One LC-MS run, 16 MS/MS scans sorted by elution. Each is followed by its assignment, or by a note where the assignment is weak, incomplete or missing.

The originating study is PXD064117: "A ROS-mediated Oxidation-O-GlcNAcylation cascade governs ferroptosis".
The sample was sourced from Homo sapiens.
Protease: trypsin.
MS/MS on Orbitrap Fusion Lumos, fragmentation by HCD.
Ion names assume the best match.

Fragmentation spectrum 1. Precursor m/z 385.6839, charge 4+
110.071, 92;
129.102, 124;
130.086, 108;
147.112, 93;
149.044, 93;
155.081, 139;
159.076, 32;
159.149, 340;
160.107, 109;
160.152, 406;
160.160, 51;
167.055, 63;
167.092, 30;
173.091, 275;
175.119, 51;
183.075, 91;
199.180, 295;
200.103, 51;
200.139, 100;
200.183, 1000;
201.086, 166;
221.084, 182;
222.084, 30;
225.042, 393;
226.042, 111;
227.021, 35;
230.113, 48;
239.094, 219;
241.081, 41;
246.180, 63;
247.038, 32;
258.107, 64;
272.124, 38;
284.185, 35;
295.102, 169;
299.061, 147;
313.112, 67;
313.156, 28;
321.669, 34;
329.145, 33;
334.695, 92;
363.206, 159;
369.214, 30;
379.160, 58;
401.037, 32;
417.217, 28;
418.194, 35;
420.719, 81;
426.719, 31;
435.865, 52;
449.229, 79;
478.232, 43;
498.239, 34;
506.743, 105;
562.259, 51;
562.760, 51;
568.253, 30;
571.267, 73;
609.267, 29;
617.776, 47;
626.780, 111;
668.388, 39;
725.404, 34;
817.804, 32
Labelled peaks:
- y1, 147.112
- y2, 246.180
- y5, 725.404
- y5^2+, 363.206
- y6^2+, 420.719
- y7^2+, 449.229
- b2, 201.086
- b3, 272.124
- y1-H2O, 129.102
- y1-NH3, 130.086
- y9-NH3^2+, 562.259
- b2-H2O, 183.075
- a2, 173.091
- imm H, 110.071
- y9-NH3^2+ 13C, 562.760
Peptide candidates:
  AEAQENGDH[+57.0215]REVK, probability 35%
  AEAQENGDHRE[+57.0215]VK, probability 25%
  AEAQENGD[+57.0215]HREVK, probability 5%
The fragments leave the site open.
Observed mass: 1538.706 Da

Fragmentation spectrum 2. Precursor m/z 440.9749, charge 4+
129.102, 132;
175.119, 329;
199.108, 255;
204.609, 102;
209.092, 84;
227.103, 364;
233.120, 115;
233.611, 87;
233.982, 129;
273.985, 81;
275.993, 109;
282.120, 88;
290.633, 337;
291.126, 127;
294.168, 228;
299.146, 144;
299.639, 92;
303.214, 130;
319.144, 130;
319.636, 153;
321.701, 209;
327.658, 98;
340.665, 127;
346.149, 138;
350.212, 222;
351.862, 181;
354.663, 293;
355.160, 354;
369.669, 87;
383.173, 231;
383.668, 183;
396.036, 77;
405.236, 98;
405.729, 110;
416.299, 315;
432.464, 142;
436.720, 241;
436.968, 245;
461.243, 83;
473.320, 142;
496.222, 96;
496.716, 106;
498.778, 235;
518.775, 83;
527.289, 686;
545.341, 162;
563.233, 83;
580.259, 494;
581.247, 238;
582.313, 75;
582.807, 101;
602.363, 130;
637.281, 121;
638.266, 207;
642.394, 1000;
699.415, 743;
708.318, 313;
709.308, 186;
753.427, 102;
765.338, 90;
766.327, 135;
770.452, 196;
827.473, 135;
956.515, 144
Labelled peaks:
- y1, 175.119
- y2, 303.214
- y3, 416.299
- y4, 545.341
- y5, 642.394
- y5^2+, 321.701
- y6, 770.452
- y7, 956.515
- y8^2+, 527.289
- y8^3+, 351.862
- b2, 294.168
- b3^2+, 204.609
- b4^2+, 233.120
- b5, 580.259
- b5^2+, 290.633
- b6, 708.318
- b6^2+, 354.663
- b8^2+, 496.222
- y6-NH3, 753.427
- y8-NH3^2+, 518.775
- y9-H2O^2+, 582.313
- y9-NH3^2+, 582.807
- b5-NH3, 563.233
- b5-NH3^2+, 282.120
- b6-NH3^2+, 346.149
- prec-NH3^4+, 436.720
- PE-CO internal, 199.108
- PE-H2O internal, 209.092
- PE internal, 227.103
- QPE internal, 355.160
- prec-NH3^4+ 13C, 436.968
Peptide candidates:
  RHNGDQPE[+57.0215]QPELKR, probability 75%
Observed mass: 1759.870 Da

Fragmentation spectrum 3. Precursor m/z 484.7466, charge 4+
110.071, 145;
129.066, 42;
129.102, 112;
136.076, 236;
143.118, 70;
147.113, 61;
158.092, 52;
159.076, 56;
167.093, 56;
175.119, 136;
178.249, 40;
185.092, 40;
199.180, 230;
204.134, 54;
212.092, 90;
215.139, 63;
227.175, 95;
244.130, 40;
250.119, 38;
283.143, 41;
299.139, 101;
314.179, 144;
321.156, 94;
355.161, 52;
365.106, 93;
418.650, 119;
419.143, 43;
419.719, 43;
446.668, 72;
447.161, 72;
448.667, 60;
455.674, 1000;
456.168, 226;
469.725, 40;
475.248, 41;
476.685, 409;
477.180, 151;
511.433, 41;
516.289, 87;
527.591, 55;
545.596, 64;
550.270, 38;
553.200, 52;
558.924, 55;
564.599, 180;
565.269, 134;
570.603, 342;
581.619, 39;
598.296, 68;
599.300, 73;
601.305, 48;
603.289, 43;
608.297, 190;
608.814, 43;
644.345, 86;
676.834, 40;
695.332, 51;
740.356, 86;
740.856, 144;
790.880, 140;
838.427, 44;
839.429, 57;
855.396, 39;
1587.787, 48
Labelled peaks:
- y1, 175.119
- y4, 516.289
- y5, 644.345
- y7, 838.427
- y7^2+, 419.719
- y12^2+, 740.356
- y13^2+, 790.880
- y13^3+, 527.591
- y14^2+, 855.396
- y14^3+, 570.603
- y15^3+, 608.297
- b2, 227.175
- y1-NH3, 158.092
- a2, 199.180
- imm H, 110.071
- y12^2+ 13C, 740.856
Peptide candidates:
  LLETTDRPD[+57.0215]GHQNNLR, probability 30%
  LLETTD[+57.0215]RPDGHQNNLR, probability 30%
  LLETTDRPDGH[+57.0215]QNNLR, probability 10%
The fragments leave the site open.
Observed mass: 1934.957 Da

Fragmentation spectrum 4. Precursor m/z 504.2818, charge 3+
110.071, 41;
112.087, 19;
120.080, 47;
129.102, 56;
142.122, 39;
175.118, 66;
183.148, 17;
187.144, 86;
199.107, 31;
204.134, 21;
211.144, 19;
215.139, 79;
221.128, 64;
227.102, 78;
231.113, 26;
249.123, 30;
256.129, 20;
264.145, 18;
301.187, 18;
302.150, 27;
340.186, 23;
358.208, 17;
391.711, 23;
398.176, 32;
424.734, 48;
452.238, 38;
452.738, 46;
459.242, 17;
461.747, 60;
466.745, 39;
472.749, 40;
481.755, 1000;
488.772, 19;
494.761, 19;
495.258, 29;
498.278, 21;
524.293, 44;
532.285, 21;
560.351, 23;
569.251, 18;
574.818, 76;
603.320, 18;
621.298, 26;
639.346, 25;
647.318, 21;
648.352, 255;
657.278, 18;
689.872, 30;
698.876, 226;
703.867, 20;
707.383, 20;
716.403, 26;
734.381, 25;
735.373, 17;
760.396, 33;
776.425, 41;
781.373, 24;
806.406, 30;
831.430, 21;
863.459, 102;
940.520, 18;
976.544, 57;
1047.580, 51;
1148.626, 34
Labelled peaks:
- y4, 560.351
- y6, 776.425
- y7, 863.459
- y8, 976.544
- y8^2+, 488.772
- y9, 1047.580
- y9^2+, 524.293
- y10, 1148.626
- y10^2+, 574.818
- y11^2+, 648.352
- y12^2+, 698.876
- b2, 215.139
- y1-H2O, 129.102
- y11-H2O^2+, 639.346
- y12-H2O^2+, 689.872
- b7-H2O, 716.403
- a2, 187.144
- imm R-NH3, 112.087
- imm F, 120.080
Peptide candidates:
  ITFTALSSEKREK isolated at M+1, probability 99%
Observed mass: 1509.824 Da (M+1 peak)

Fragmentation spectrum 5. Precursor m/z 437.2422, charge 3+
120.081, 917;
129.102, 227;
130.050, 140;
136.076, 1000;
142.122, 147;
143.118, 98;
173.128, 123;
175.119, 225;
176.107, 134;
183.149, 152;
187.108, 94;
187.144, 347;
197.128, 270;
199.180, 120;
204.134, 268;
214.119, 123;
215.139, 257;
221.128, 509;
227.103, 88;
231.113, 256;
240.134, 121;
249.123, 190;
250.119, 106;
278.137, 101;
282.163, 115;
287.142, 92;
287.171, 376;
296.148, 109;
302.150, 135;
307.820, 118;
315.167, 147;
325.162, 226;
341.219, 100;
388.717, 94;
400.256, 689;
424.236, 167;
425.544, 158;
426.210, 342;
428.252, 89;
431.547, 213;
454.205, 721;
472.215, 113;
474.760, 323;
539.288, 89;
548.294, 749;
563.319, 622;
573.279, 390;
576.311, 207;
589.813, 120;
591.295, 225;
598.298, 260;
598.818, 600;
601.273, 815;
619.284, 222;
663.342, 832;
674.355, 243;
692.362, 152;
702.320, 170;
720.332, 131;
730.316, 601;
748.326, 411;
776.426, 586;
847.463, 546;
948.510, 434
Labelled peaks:
- y1, 175.119
- y4, 576.311
- y5, 663.342
- y6, 776.426
- y6^2+, 388.717
- y7, 847.463
- y7^2+, 424.236
- y8, 948.510
- y8^2+, 474.760
- y9^2+, 548.294
- y10^2+, 598.818
- b2, 215.139
- y9-H2O^2+, 539.288
- y10-H2O^2+, 589.813
- b2-H2O, 197.128
- a2, 187.144
- imm F, 120.081
Peptide candidates:
  ITFTALSSE[+57.0215]KR, probability 55%
  ITFTALSSEK[+57.0215]R, probability 15%
The fragments leave the site open.
Observed mass: 1308.705 Da

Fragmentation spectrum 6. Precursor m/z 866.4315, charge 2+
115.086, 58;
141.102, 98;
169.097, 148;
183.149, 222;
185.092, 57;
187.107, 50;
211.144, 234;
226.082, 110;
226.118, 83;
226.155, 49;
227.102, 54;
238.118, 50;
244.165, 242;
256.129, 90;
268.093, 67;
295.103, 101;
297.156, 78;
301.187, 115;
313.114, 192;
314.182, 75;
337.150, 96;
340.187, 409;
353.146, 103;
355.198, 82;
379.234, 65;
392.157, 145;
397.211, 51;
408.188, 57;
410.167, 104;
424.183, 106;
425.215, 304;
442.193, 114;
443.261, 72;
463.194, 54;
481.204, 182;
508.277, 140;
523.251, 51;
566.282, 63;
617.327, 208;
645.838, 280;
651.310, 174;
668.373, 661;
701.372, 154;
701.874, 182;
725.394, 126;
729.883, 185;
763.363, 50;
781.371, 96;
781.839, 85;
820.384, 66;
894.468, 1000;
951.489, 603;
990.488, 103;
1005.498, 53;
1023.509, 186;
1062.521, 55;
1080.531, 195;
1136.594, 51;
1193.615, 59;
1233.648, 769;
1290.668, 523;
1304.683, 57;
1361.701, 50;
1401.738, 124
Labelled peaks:
- y2, 244.165
- y4, 443.261
- y7, 668.373
- y9, 894.468
- y10, 1023.509
- y11, 1136.594
- y12, 1233.648
- y12^2+, 617.327
- y13, 1304.683
- y14, 1401.738
- y14^2+, 701.372
- y2-H2O, 226.155
- y3-NH3, 355.198
- y10-H2O, 1005.498
- b2-H2O, 226.082
- b3-H2O, 313.114
- b4-H2O, 410.167
- b5-H2O, 481.204
- b8-H2O, 820.384
- PA-CO internal, 141.102
- PA internal, 169.097
- PL-CO internal, 183.149
- SP internal, 185.092
- PL internal, 211.144
- QP internal, 226.118
- EP internal, 227.102
- SPA-H2O internal, 238.118
- SPA internal, 256.129
- AQP internal, 297.156
- PLE internal, 340.187
- PAPL internal, 379.234
- PGAAQ internal, 425.215
- PAPLE internal, 508.277
- PEPGAA internal, 523.251
- PLEPE internal, 566.282
- y14^2+ 13C, 701.874
Peptide candidates:
  E[+57.0215]GSPAPLEPEPGAAQPK, probability 60%
  [+57.0215]-EGSPAPLEPEPGAAQPK, probability 10%
The fragments leave the site open.
Observed mass: 1730.848 Da

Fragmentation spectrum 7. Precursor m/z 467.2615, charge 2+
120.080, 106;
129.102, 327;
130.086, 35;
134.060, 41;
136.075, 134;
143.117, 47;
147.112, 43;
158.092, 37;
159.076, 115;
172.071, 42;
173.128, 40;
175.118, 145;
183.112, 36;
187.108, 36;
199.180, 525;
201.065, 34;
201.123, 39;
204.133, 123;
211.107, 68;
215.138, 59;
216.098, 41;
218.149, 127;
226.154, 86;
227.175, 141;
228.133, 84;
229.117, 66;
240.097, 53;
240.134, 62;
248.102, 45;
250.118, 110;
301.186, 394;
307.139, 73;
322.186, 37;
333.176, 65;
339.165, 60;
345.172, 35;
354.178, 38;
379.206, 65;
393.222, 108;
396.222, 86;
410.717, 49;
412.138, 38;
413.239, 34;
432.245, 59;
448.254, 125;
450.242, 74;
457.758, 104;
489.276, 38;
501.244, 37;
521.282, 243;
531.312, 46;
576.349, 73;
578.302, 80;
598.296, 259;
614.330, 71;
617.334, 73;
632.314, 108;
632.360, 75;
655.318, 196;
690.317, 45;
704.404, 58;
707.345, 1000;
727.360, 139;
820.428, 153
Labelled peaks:
- y1, 175.118
- y2, 322.186
- y3, 393.222
- y4, 521.282
- y5, 707.345
- y5^2+, 354.178
- y6, 820.428
- y6^2+, 410.717
- b2, 227.175
- b3, 413.239
- y1-NH3, 158.092
- y5-NH3, 690.317
- y5-H2O^2+, 345.172
- a2, 199.180
- imm F, 120.080
Peptide candidates:
  LIE[+57.0215]QAFR, probability 90%
Observed mass: 932.508 Da

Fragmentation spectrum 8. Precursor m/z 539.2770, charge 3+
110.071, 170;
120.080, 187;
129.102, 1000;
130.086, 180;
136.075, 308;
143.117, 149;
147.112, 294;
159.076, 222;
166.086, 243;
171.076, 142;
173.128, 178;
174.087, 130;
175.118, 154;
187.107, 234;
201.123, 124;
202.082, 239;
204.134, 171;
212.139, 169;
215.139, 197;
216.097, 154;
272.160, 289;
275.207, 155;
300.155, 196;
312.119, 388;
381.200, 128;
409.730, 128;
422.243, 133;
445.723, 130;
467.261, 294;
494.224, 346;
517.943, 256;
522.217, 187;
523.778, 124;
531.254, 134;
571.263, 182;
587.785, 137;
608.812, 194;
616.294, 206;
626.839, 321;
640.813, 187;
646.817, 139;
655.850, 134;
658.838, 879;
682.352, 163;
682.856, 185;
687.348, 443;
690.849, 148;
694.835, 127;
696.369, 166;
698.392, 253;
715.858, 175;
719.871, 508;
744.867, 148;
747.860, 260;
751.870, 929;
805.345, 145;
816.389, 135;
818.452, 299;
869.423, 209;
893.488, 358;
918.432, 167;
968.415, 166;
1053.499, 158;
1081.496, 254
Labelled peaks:
- y1, 147.112
- y2, 275.207
- y3, 422.243
- y5, 698.392
- y10^2+, 658.838
- y11^2+, 751.870
- b2, 300.155
- b7, 918.432
- b8, 1081.496
- y1-H2O, 129.102
- y1-NH3, 130.086
- y10-CH4SO^2+, 626.839
- y11-CH4SO^2+, 719.871
- a2, 272.160
- a8, 1053.499
- prec-CH4SO^3+, 517.943
- imm F, 120.080
- imm Y, 136.075
Peptide candidates:
  LE[+57.0215]GREFEYLM[+15.9949]KK, probability 60%
  LEGREFE[+57.0215]YLM[+15.9949]KK, probability 5%
  LEGRE[+57.0215]FEYLM[+15.9949]KK, probability 5%
The fragments leave the site open.
Observed mass: 1614.809 Da

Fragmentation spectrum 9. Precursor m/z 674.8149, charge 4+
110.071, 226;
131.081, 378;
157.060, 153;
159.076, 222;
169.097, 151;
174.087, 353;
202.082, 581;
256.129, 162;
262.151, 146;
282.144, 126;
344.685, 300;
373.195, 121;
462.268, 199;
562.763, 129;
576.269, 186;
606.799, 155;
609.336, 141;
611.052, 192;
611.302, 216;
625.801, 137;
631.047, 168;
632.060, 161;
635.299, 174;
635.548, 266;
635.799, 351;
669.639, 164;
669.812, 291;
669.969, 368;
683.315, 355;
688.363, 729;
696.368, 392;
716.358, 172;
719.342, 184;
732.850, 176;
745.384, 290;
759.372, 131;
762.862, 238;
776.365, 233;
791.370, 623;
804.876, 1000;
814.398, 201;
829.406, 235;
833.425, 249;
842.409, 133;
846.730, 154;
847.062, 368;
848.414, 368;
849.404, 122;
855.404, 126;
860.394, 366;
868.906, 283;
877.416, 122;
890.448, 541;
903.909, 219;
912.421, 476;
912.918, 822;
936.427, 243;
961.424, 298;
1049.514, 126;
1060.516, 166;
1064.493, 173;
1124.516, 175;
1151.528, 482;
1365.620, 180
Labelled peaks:
- y2, 262.151
- y4, 462.268
- y6, 688.363
- y6^2+, 344.685
- y16^2+, 814.398
- y25^3+, 846.730
- y25^4+, 635.299
- b2, 159.076
- b3, 256.129
- a2, 131.081
- imm H, 110.071
- y25^4+ 13C, 635.548
- y25^4+ 13C2, 635.799
- y25^3+ 13C, 847.062
Peptide candidates:
  SAPAS[+79.9663]PNHAGVLSAHSSGAQTPESLSR, probability 40%
Observed mass: 2695.230 Da

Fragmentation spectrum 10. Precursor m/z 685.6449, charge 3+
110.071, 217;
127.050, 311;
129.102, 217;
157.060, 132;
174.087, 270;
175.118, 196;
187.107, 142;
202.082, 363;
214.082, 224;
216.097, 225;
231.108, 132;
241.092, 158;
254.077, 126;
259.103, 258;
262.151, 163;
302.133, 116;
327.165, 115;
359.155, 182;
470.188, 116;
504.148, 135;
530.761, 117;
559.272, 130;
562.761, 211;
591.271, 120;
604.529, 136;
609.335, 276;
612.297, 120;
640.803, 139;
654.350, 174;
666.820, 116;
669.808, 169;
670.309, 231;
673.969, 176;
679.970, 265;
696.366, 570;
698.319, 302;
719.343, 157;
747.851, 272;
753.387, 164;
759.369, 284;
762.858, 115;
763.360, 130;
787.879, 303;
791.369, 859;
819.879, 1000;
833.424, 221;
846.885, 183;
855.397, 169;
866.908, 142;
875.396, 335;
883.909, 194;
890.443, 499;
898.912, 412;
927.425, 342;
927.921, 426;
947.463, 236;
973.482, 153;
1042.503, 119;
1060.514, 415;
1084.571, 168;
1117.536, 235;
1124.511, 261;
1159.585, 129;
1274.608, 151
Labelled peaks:
- y1, 175.118
- y2, 262.151
- y5, 609.335
- y6, 696.366
- y7, 833.424
- y8, 890.443
- y10, 1124.511
- y10^2+, 562.761
- y11^2+, 612.297
- y12^2+, 669.808
- y13^2+, 719.343
- y14^2+, 762.858
- y15^2+, 791.369
- y16^2+, 855.397
- y17^2+, 898.912
- b2, 259.103
- y9-CH4SO, 973.482
- y10-CH4SO, 1060.514
- y10-CH4SO^2+, 530.761
- y11-CH4SO, 1159.585
- y12-CH4SO, 1274.608
- y15-CH4SO^2+, 759.369
- y16-NH3^2+, 846.885
- y17-CH4SO^2+, 866.908
- b2-H2O, 241.092
- a2, 231.108
- prec-NH3^3+, 679.970
- SVD internal, 302.133
- GSVD internal, 359.155
- imm H, 110.071
- y12^2+ 13C, 670.309
- y14^2+ 13C, 763.360
Peptide candidates:
  [+57.0215]-NSSQGSVDVSM[+15.9949]GHSSFISR, probability 65%
Observed mass: 2053.913 Da

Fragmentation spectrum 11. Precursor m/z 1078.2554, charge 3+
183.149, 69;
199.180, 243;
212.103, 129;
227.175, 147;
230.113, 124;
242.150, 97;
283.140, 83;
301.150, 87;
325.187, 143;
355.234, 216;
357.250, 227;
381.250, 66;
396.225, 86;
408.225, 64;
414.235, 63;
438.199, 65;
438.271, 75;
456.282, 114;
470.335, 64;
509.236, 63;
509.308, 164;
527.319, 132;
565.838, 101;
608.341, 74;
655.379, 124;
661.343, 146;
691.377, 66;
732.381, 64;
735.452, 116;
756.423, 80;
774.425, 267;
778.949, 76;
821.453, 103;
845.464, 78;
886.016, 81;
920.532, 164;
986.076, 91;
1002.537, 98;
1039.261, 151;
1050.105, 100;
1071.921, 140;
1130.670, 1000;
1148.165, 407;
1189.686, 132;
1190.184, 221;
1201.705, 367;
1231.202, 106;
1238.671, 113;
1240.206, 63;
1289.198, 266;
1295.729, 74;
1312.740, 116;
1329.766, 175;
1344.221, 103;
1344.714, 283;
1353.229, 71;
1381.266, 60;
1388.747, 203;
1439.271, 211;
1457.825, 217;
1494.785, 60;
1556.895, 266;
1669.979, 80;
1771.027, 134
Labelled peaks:
- y3, 357.250
- y4, 470.335
- y6, 735.452
- y8, 920.532
- y10, 1130.670
- y10^2+, 565.838
- y11, 1201.705
- y12, 1329.766
- y13, 1457.825
- y14, 1556.895
- y14^2+, 778.949
- y15, 1669.979
- y16, 1771.027
- y16^2+, 886.016
- y18^2+, 986.076
- y19^2+, 1050.105
- y21^2+, 1148.165
- y22^2+, 1238.671
- y23^2+, 1289.198
- y24^2+, 1353.229
- y25^2+, 1388.747
- y26^2+, 1439.271
- y27^3+, 1002.537
- b2, 227.175
- b3, 355.234
- b4, 456.282
- b5, 527.319
- b6, 655.379
- b7, 756.423
- y12-NH3, 1312.740
- y22-H3PO4^2+, 1189.686
- y23-H3PO4^2+, 1240.206
- y24-H2O^2+, 1344.221
- y24-NH3^2+, 1344.714
- y27-NH3^2+, 1494.785
- b4-H2O, 438.271
- b5-H2O, 509.308
- a2, 199.180
- prec-H2O^3+, 1071.921
- QT-H2O internal, 212.103
- QT internal, 230.113
- IQ internal, 242.150
- QTA-H2O internal, 283.140
- QTA internal, 301.150
- PVQ internal, 325.187
- PLGQ internal, 396.225
- IQTA internal, 414.235
- PLGQHQ internal, 661.343
- y22-H3PO4^2+ 13C, 1190.184
Peptide candidates:
  IIQTAQTT[+79.9663]PVQTVTIVQQAPLGQHQLPIK isolated at M+1, probability 99%
Observed mass: 3231.744 Da (M+1 peak)

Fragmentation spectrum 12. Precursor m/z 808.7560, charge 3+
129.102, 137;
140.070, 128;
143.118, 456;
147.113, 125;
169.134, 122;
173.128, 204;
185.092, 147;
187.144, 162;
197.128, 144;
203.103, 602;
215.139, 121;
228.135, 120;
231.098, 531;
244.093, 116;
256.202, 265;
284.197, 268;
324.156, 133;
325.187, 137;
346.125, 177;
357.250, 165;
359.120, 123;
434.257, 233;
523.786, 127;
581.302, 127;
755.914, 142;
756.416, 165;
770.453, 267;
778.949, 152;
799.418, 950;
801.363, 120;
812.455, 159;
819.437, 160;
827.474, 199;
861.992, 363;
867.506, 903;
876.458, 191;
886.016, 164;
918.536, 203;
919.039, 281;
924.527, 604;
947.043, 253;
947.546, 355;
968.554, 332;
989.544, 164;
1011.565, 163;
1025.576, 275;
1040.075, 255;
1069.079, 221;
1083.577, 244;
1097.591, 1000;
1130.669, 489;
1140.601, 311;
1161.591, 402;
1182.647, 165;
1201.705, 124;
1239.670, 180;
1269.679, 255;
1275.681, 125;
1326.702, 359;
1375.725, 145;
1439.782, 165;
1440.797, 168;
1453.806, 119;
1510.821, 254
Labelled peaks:
- y1, 147.113
- y7, 770.453
- y8, 867.506
- y8^2+, 434.257
- y9, 968.554
- y10, 1140.601
- y11, 1239.670
- y12, 1326.702
- y13, 1439.782
- y14, 1510.821
- y14^2+, 755.914
- y15^2+, 812.455
- y16^2+, 861.992
- y17^2+, 918.536
- y18^2+, 947.043
- y19^2+, 1011.565
- y20^2+, 1040.075
- y21^2+, 1097.591
- b2, 231.098
- b3, 346.125
- b8, 801.363
- y1-H2O, 129.102
- a2, 203.103
- GEG internal, 244.093
- VIA internal, 284.197
- DGEG internal, 359.120
- y14^2+ 13C, 756.416
- y17^2+ 13C, 919.039
- y18^2+ 13C, 947.546
- y13 13C, 1440.797
Peptide candidates:
  TEDGEGIVIALSVD[+57.0215]TPPAAVREK, probability 65%
  TEDGEGIVIALSVDTPPAAVRE[+57.0215]K, probability 5%
The fragments leave the site open.
Observed mass: 2423.246 Da

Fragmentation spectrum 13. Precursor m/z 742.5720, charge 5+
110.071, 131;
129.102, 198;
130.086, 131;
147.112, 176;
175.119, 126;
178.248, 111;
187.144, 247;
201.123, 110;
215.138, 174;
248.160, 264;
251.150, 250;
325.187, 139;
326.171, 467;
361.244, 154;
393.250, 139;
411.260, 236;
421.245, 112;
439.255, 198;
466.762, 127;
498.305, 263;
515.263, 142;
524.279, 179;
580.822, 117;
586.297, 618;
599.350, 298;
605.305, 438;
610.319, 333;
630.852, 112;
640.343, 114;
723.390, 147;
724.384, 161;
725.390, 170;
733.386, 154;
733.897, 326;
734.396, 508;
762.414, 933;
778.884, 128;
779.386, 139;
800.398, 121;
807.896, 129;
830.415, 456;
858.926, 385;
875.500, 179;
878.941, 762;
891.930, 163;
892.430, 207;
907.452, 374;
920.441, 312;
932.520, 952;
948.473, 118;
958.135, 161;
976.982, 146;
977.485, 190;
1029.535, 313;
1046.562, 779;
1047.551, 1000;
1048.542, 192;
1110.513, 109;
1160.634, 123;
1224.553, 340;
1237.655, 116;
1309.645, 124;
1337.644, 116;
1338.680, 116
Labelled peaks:
- y1, 175.119
- y10, 1110.513
- y15^2+, 830.415
- y16^2+, 878.941
- y16^3+, 586.297
- b2, 251.150
- b5, 640.343
- b17^2+, 778.884
- b19^2+, 920.441
- b20^2+, 976.982
- imm H, 110.071
- b17^2+ 13C, 779.386
- b20^2+ 13C, 977.485
Peptide candidates:
  HLEIFTPPGGGGHGGAAPE[+57.0215]LPPAQPRPDAGGDFYLR, probability 15%
  HLEIFTPPGGGGH[+57.0215]GGAAPELPPAQPRPDAGGDFYLR, probability 10%
The fragments leave the site open.
Observed mass: 3707.824 Da

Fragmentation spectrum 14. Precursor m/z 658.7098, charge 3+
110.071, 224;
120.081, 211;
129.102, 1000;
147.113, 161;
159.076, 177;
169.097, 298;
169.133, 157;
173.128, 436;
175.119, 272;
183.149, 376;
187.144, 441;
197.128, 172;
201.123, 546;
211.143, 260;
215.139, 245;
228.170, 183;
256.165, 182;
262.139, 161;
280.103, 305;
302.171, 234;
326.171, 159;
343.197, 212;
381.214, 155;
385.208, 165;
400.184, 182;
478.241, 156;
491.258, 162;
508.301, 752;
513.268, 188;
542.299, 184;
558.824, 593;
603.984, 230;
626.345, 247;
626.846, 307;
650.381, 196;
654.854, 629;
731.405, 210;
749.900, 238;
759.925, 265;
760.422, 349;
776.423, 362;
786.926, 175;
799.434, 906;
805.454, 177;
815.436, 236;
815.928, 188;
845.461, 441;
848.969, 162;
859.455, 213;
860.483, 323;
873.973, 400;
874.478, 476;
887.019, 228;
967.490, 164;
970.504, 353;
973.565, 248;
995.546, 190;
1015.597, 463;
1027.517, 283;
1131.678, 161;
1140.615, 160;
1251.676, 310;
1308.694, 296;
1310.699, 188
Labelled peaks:
- y1, 175.119
- y5, 491.258
- y8, 776.423
- y9, 970.504
- y10, 1027.517
- y11, 1140.615
- y13, 1308.694
- y13^2+, 654.854
- y15^2+, 759.925
- y17^2+, 873.973
- b2, 228.170
- y16-H2O^2+, 815.436
- y16-NH3^2+, 815.928
- b2-NH3, 211.143
- b12-NH3^2+, 626.846
- VEP internal, 326.171
- ATLG internal, 343.197
- imm H, 110.071
- y15^2+ 13C, 760.422
- y17^2+ 13C, 874.478
Peptide candidates:
  VKVEPIPAIGH[+57.0215]ATLGTASR, probability 75%
  VKVE[+57.0215]PIPAIGHATLGTASR, probability 10%
The fragments leave the site open.
Observed mass: 1973.108 Da

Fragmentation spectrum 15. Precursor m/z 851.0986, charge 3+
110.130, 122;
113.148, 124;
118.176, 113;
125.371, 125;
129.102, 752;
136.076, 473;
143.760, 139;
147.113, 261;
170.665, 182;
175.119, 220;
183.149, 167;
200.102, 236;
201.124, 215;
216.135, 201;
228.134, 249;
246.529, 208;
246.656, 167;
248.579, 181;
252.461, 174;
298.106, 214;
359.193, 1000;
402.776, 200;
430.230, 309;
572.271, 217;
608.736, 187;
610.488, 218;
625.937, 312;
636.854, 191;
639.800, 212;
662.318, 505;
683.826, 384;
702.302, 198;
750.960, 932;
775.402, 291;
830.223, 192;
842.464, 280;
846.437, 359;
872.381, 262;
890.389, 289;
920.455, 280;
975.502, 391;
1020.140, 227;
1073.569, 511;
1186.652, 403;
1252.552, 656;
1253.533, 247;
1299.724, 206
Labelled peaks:
- y1, 147.113
- y3, 359.193
- y4, 430.230
- y6, 662.318
- y7, 775.402
- y8, 846.437
- y10, 1073.569
- y11, 1186.652
- y12, 1299.724
- b8, 890.389
- b11, 1252.552
- y1-H2O, 129.102
- b8-H2O, 872.381
- imm Y, 136.076
Peptide candidates:
  DDSKPPYSYAQLIVQAITMAPDK, probability 90%
Observed mass: 2550.274 Da

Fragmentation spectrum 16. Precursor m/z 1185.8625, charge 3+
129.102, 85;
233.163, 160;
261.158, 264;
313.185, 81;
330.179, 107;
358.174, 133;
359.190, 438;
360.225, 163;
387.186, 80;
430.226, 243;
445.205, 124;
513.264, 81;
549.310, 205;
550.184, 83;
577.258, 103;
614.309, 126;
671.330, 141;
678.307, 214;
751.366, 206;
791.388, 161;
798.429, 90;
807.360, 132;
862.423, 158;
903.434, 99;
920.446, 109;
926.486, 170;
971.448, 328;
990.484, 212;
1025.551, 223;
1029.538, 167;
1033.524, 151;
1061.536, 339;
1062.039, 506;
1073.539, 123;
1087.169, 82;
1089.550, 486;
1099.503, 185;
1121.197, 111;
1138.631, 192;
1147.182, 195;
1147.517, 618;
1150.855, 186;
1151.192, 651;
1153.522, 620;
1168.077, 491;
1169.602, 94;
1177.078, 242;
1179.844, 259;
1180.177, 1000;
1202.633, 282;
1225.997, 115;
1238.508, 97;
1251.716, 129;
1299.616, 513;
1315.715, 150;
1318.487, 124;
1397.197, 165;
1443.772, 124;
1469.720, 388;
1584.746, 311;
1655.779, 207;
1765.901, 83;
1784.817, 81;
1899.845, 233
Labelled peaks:
- y3, 359.190
- y4, 430.226
- y5, 577.258
- y6, 678.307
- y7, 791.388
- y8, 862.423
- y9, 990.484
- y10, 1089.550
- y11, 1202.633
- y12, 1315.715
- y13, 1443.772
- y19^2+, 1061.536
- y1-H2O, 129.102
- y5-CH4SO, 513.264
- y6-CH4SO, 614.309
- y8-CH4SO, 798.429
- y9-CH4SO, 926.486
- y10-CH4SO, 1025.551
- y11-CH4SO, 1138.631
- y12-CH4SO, 1251.716
- y19-CH4SO^2+, 1029.538
- prec-H2O^3+, 1179.844
- prec-NH3^3+, 1180.177
- SKP internal, 313.185
- PPY internal, 358.174
- PPYS internal, 445.205
- PKDDSK internal, 671.330
- y19^2+ 13C, 1062.039
Peptide candidates:
  EAS[+79.9663]GGDS[+79.9663]PKDDSKPPYSYAQLIVQAITM[+15.9949]APDK, probability 45%
  EASGGDS[+79.9663]PKDDS[+79.9663]KPPYSYAQLIVQAITM[+15.9949]APDK, probability 15%
  EAS[+79.9663]GGDSPKDDS[+79.9663]KPPYSYAQLIVQAITM[+15.9949]APDK, probability 5%
The fragments leave the site open.
Observed mass: 3554.566 Da